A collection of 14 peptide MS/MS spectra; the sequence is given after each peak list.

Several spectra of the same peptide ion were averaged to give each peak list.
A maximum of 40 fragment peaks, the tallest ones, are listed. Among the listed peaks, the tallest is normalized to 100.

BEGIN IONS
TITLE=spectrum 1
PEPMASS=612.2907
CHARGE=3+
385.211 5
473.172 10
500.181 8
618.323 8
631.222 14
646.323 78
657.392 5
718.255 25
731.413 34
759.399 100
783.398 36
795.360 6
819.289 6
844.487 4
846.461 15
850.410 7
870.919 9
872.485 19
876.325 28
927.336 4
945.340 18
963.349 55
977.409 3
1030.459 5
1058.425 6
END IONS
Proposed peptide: RVEFNIISGTSMSC[+57.0215]PH (99%)
Modifications: carbamidomethylation on C14
Theoretical neutral mass: 1833.8502 Da
Labelled peaks:
b6: 759.40
b5: 646.32
y9: 963.35
a6: 731.41
y8: 876.33
y6: 718.26
b7: 872.49
y9-H2O: 945.34
y5: 631.22
y9-H2O 2+: 473.17
y4: 500.18
a5: 618.32
y7: 819.29
y10-H2O: 1058.43
b3: 385.21
a7: 844.49

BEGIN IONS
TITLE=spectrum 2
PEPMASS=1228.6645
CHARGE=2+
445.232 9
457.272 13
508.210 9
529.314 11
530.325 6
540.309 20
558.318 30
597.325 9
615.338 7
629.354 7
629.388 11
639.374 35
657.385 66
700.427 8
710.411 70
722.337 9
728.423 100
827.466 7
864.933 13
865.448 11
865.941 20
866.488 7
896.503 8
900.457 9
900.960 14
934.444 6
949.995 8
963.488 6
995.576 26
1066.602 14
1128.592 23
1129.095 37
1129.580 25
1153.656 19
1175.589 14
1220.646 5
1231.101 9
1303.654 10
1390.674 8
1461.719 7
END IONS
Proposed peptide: SLPFLVAPAVASPTAALQLTSMDR (99%)
Modifications: none
Theoretical neutral mass: 2455.3145 Da
Labelled peaks:
b7: 728.42
b7-H2O: 710.41
b6: 657.39
y22 2+ 13C: 1129.10
b6-H2O: 639.37
b5: 558.32
b10: 995.58
y22 2+ 13C2: 1129.58
y22 2+: 1128.59
y17 2+ 13C2: 865.94
b5-H2O: 540.31
b12: 1153.66
b11: 1066.60
y18 2+ 13C: 900.96
y17 2+: 864.93
int(PFLV): 457.27
a6: 629.39
y17 2+ 13C: 865.45
y12: 1303.65
b4: 445.23
y18 2+: 900.46
y6: 722.34
y4: 508.21
b9: 896.50
y13: 1390.67
a7: 700.43
y19 2+: 950.00
y14: 1461.72
a5: 530.33
y8: 963.49

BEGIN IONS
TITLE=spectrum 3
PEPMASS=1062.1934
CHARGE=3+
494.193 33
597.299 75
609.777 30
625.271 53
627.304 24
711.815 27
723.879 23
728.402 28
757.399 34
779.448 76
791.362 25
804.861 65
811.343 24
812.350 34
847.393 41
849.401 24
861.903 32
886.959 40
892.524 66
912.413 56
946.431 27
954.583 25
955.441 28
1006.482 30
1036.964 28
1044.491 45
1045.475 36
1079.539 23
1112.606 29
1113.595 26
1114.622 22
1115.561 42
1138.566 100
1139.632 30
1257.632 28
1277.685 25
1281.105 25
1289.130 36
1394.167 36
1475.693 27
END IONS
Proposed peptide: THDSALADRPDTAAGEITSYGYLGIVHTPR (90%)
Modifications: none
Theoretical neutral mass: 3183.5585 Da
Labelled peaks:
y7: 779.45
a6: 597.30
y8: 892.52
b16 2+: 804.86
b6: 625.27
b5-H2O: 494.19
y10: 1112.61
b20 2+: 1036.96
y11-H2O: 1257.63
b19 2+: 955.44
b14 2+: 711.82
b19-H2O 2+: 946.43
y10 13C: 1113.60
b8: 811.34
y13-NH3 2+: 723.88

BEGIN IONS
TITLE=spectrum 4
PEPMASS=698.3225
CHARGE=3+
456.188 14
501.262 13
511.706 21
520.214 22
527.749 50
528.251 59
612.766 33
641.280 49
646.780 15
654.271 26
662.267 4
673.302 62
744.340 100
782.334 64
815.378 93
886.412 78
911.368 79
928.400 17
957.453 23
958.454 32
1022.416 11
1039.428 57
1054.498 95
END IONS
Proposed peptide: SAGHATEQEQPAAAAGDDAAPK (90%)
Modifications: none
Theoretical neutral mass: 2091.9457 Da
Labelled peaks:
y8: 744.34
y12: 1054.50
y9: 815.38
b9: 911.37
y10: 886.41
b8: 782.33
y7: 673.30
y12 2+ 13C: 528.25
b10: 1039.43
y12 2+: 527.75
b7: 654.27
y11: 957.45
b10 2+: 520.21
b10-NH3 2+: 511.71
b9 2+: 456.19
y5: 501.26
b10-NH3: 1022.42

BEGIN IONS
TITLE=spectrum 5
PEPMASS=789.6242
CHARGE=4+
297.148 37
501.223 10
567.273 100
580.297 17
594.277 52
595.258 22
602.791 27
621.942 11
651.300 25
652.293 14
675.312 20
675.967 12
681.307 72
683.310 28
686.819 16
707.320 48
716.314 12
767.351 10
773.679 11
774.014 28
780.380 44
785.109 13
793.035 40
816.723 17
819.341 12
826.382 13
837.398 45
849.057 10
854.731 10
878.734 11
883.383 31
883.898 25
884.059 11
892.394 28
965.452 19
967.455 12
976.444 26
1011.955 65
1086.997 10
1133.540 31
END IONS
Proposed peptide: TNSQGHGHGHPHPSPPASPAAPAQGVSSSASSR (90%)
Modifications: none
Theoretical neutral mass: 3154.4677 Da
Labelled peaks:
y12 2+: 567.27
y7: 681.31
b21 2+: 1011.96
y6: 594.28
b22 3+: 707.32
y9: 837.40
y8: 780.38
int(PAQ): 297.15
y12: 1133.54
b18-H2O 2+: 883.38
b24 3+ 13C: 774.01
b18 2+: 892.39
y13 2+: 602.79
b20 2+: 976.44
b20 3+: 651.30
b18-NH3 2+: 883.90
b18 3+: 595.26
y10: 965.45
prec-H2O 4+: 785.11
b8: 819.34
b14 2+: 716.31
b24 3+: 773.68
b27 3+: 854.73
b23-H2O 2+: 1087.00

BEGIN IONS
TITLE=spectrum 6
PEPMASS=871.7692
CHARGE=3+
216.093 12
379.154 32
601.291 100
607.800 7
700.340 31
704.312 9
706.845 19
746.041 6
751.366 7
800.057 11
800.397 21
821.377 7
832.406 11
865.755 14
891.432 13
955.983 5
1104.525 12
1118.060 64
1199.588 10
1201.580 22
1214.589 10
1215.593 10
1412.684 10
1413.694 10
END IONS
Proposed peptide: TNYPDLKPPSTPTPPSVESEVETK (90%)
Modifications: none
Theoretical neutral mass: 2612.2857 Da
Labelled peaks:
y11 2+: 601.29
y21 2+: 1118.06
b3: 379.15
y13 2+: 700.34
y11: 1201.58
y22 3+ 13C: 800.40
b13 2+: 706.85
prec-H2O 3+: 865.76
y17 2+: 891.43
y10: 1104.53
b2: 216.09
b7: 832.41
y22 3+: 800.06
b11 13C: 1215.59
b13 13C: 1413.69
y22 2+: 1199.59
b13: 1412.68
b11: 1214.59
b6: 704.31
b11 2+: 607.80
y7: 821.38

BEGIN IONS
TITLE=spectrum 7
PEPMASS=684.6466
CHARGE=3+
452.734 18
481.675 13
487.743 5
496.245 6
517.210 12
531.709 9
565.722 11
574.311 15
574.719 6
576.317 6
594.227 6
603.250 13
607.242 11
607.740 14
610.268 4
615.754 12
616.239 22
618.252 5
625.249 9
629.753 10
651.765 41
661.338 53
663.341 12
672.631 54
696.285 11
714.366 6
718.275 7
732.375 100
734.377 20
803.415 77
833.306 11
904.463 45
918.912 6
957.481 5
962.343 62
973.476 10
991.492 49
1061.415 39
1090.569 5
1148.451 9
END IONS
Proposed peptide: SEEKEN[+0.9840]DEVSTAASDLAQK (99%)
Modifications: deamidation on N6
Theoretical neutral mass: 2050.9179 Da
Labelled peaks:
y7: 732.38
y8: 803.42
b8: 962.34
y6: 661.34
y10: 991.49
y9: 904.46
b12-H2O 2+: 651.77
b9: 1061.42
b11-H2O 2+: 616.24
y9 2+: 452.73
y5: 574.31
b8 2+: 481.68
b5: 603.25
b10-H2O 2+: 565.72
b7: 833.31
b13 2+: 696.29
y10-H2O: 973.48
b10: 1148.45
b11 2+: 625.25
b6: 718.28
b10 2+: 574.72
y7-H2O: 714.37
y10 2+: 496.25
y10-NH3 2+: 487.74
y11: 1090.57

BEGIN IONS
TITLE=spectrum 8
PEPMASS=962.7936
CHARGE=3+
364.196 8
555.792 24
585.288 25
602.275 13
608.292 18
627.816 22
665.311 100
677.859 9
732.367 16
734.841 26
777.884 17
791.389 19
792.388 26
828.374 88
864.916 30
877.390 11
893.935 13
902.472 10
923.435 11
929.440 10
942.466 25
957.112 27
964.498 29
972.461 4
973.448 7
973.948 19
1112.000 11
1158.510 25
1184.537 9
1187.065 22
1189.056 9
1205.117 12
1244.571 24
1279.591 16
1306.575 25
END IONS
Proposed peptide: SVAAANAFPHTLQC[+57.0215]IFGC[+57.0215]IYGSGTTSR (90%)
Modifications: carbamidomethylation on C14 and carbamidomethylation on C18
Theoretical neutral mass: 2885.3589 Da
Labelled peaks:
y7: 665.31
y8: 828.37
b16 2+: 864.92
prec-NH3 3+: 957.11
b14 2+: 734.84
y24-NH3 2+: 1306.58
y11: 1158.51
b7: 585.29
y21 2+: 1187.07
b15 2+: 791.39
y6: 608.29
y23 2+: 1279.59
b8: 732.37
y9-H2O: 923.44
b18 2+: 973.45

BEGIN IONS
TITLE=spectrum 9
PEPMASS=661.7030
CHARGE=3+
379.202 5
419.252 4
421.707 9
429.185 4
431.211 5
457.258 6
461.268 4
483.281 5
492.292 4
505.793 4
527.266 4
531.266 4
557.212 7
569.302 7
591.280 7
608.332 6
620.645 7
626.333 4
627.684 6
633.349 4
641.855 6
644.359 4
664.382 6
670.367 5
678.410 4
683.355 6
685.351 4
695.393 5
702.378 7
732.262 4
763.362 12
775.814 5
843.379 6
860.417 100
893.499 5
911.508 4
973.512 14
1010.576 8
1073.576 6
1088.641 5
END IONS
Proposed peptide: TNITTLGPLVLPMSEQLR (90%)
Modifications: none
Theoretical neutral mass: 1982.0870 Da
Labelled peaks:
y7: 860.42
y8: 973.51
y6: 763.36
y7-H2O 2+: 421.71
b10: 1010.58
b7-H2O: 683.36
y7-NH3: 843.38
y11 2+: 641.86
y12 2+: 670.37
b9-H2O: 893.50
b5: 531.27
b6: 644.36
b9: 911.51
b6-H2O: 626.33
y11-NH3 2+: 633.35

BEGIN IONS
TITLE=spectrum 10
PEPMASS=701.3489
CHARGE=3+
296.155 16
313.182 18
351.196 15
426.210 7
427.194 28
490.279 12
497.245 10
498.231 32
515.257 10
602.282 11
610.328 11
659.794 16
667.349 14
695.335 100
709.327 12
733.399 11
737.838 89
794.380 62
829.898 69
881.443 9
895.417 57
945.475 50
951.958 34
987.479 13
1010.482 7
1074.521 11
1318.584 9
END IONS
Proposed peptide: QAIMAIGVDEEPDKDTLEK (99%)
Modifications: none
Theoretical neutral mass: 2101.0249 Da
Labelled peaks:
prec-H2O 3+: 695.34
y13 2+: 737.84
y15 2+: 829.90
y14 2+: 794.38
y16 2+: 895.42
y8: 945.48
y17 2+: 951.96
b5-NH3: 498.23
b4-NH3: 427.19
b3: 313.18
b3-NH3: 296.16
y11 2+: 659.79
b7-H2O: 667.35
y18 2+: 987.48
y12 2+: 709.33
y4: 490.28
b6-H2O: 610.33
y9: 1074.52
y6: 733.40
y10 2+: 602.28
b5-H2O: 497.25
b5: 515.26
b9-H2O: 881.44
y11: 1318.58
b4-H2O: 426.21
b10-H2O: 1010.48

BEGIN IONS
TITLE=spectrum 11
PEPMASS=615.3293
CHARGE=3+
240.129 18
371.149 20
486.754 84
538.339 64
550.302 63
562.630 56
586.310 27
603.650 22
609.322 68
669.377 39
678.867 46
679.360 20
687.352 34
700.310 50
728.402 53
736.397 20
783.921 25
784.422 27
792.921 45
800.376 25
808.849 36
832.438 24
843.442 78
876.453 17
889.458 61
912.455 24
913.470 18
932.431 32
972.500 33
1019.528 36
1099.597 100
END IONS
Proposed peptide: SATEVEKPLGYMHLLR (99%)
Modifications: none
Theoretical neutral mass: 1842.9662 Da
Labelled peaks:
y9: 1099.60
y14 2+: 843.44
prec-H2O 3+: 609.32
y4: 538.34
y9 2+: 550.30
y7: 889.46
y14 3+: 562.63
y12 2+: 728.40
y11 2+: 678.87
y13 2+: 792.92
y5: 669.38
y15 3+: 586.31
y13-H2O 2+ 13C: 784.42
y13-H2O 2+: 783.92
y6: 832.44
b4-H2O: 371.15
y11 2+ 13C: 679.36

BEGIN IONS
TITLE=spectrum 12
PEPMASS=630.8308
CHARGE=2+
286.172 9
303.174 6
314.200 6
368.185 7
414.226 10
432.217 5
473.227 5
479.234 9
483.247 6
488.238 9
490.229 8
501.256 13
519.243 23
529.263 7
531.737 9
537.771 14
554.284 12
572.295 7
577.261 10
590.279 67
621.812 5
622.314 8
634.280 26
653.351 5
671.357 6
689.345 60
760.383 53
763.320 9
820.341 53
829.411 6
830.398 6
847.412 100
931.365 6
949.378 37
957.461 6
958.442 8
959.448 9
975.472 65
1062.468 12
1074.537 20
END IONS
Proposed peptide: SVVQSAVASEQR (99%)
Modifications: none
Theoretical neutral mass: 1259.6470 Da
Labelled peaks:
y8: 847.41
y5: 590.28
y9: 975.47
y6: 689.35
y7: 760.38
y4: 519.24
y10: 1074.54
y10 2+: 537.77
b5: 501.26
b6-H2O: 554.28
b4: 414.23
y9-H2O 2+: 479.23
b3: 286.17
y9 2+: 488.24
y9-NH3 13C: 959.45
prec-NH3 2+: 622.31
y9-NH3: 958.44
y10-NH3 2+: 529.26
b6: 572.30
y2: 303.17
b5-H2O: 483.25
b7: 671.36
y9-H2O: 957.46
y3: 432.22
b7-H2O: 653.35
prec-H2O 2+: 621.81

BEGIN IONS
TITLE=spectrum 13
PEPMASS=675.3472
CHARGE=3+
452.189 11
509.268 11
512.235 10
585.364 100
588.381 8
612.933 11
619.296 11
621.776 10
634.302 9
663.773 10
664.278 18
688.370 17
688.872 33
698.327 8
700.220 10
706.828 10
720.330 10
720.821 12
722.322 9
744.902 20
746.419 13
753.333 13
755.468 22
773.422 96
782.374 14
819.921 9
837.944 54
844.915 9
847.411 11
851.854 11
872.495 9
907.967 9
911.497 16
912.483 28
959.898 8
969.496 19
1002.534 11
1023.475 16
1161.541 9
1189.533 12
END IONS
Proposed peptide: SDFEGIFRAMDGLPVTIR (99%)
Modifications: none
Theoretical neutral mass: 2023.0197 Da
Labelled peaks:
y5: 585.36
y14 2+: 773.42
y15 2+: 837.94
y7: 755.47
y13 2+: 744.90
y12 2+: 688.37
b9: 1023.48
b13 2+ 13C: 720.82
b13 2+: 720.33
b9 2+: 512.24

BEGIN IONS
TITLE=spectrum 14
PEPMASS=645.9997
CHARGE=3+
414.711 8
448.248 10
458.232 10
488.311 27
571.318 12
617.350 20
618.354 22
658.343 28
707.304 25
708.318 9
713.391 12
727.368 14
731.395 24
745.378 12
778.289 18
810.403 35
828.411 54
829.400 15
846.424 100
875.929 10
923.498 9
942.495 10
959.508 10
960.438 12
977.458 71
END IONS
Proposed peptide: PVNFLSSTIMDNETVLR (99%)
Modifications: none
Theoretical neutral mass: 1934.9772 Da
Labelled peaks:
b8: 846.42
y8: 977.46
b8-H2O: 828.41
b6: 658.34
y4: 488.31
y6: 731.40
y5: 617.35
b8-NH3: 829.40
b7-H2O: 727.37
b7: 745.38
y6-H2O: 713.39
y8-NH3: 960.44
b5: 571.32
b4: 458.23
b9: 959.51
y7-H2O 2+: 414.71

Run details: Source organism: Zea mays. The peptide ions were fragmented by CID.